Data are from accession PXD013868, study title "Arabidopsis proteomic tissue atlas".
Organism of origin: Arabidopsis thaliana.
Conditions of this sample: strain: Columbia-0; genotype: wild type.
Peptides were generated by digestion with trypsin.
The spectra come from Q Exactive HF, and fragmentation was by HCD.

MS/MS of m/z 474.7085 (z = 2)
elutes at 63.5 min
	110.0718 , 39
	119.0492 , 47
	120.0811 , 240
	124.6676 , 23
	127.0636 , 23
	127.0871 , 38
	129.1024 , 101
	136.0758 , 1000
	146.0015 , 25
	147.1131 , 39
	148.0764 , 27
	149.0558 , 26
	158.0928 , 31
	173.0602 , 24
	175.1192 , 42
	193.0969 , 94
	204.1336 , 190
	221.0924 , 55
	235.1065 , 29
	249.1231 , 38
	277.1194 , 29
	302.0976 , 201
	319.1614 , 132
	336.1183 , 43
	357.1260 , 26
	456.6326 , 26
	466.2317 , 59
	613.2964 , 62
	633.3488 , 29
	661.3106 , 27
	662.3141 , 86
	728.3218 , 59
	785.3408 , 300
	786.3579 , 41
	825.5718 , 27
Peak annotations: 136.0758 [imm(Y)]; 785.3408 [y7]; 120.0811 [imm(F)]; 204.1336 [y2]; 319.1614 [y3]; 129.1024 [y1-H2O]; 193.0969 [a2]; 613.2964 [y5]; 728.3218 [y6]; 466.2317 [y4]; 221.0924 [b2]; 336.1183 [b3]; 147.1131 [y1]
Match: YGDFFDGK, 0.99
Elemental formula: C45H57N9O14 | Theoretical neutral mass: 947.4025 Da | Precursor error: -0.1 ppm | Cleavages seen: 7 of 7 | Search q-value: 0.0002 | Neutral mass: 947.402 Da